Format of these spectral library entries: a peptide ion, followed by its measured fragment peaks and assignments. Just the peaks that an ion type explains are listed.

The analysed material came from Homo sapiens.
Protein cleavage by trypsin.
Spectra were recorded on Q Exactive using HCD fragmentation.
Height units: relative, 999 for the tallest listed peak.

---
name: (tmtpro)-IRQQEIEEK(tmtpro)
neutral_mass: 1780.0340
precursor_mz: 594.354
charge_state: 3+
m_z: [451.318, 580.361, 305.214, 709.404, 418.298, 959.561, 102.055, 822.488, 101.071, 1330.718, 574.401]
I: [999, 609, 564, 456, 391, 366, 324, 278, 247, 222, 205]
label: ["y(1)", "y(2)", "tag ion", "y(3)", "b(1)", "b(5)", "immonium E", "y(4)", "immonium Q", "b(8)", "b(2)"]
P(correct): 0.99

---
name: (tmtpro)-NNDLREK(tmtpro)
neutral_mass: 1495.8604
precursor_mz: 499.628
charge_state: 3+
m_z: [648.326, 425.276, 451.319, 305.214, 580.361, 102.055, 419.256, 631.297]
I: [999, 310, 271, 201, 108, 59, 55, 46]
label: ["b(3)", "y(4)^2", "y(1)", "tag ion", "y(2)", "immonium E", "b(1)", "b(3)-NH3"]
P(correct): 0.90

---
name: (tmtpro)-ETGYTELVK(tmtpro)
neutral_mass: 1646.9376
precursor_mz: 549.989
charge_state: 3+
m_z: [451.319, 136.075, 102.055, 985.478, 592.325, 755.388, 231.097, 213.087, 838.425, 663.471, 434.256, 305.214, 856.437, 535.304, 727.390, 203.102, 1098.564, 967.469, 344.181, 507.311]
I: [999, 704, 402, 306, 260, 235, 152, 138, 127, 109, 103, 93, 90, 73, 51, 44, 37, 35, 31, 30]
label: ["y(1)", "immonium Y", "immonium E", "b(6)", "b(3)", "b(4)", "internal TE", "internal TE-H2O", "b(5)-H2O", "y(3)", "b(1)", "tag ion", "b(5)", "b(2)", "a(4)", "internal TE-CO", "b(7)", "b(6)-H2O", "internal TEL", "a(2)"]
P(correct): 0.99

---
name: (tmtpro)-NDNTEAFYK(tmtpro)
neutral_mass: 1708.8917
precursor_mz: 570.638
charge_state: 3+
m_z: [451.319, 120.081, 614.382, 102.055, 136.075, 949.453, 305.214, 648.326, 878.416, 761.451, 534.283, 731.363, 749.373, 832.486, 213.087, 419.257, 231.097]
I: [999, 831, 532, 437, 374, 181, 134, 132, 132, 126, 101, 76, 69, 66, 53, 53, 51]
label: ["y(1)", "immonium F", "y(2)", "immonium E", "immonium Y", "b(6)", "tag ion", "b(3)", "b(5)", "y(3)", "b(2)", "b(4)-H2O", "b(4)", "y(4)", "internal TE-H2O", "b(1)", "internal TE"]
P(correct): 0.99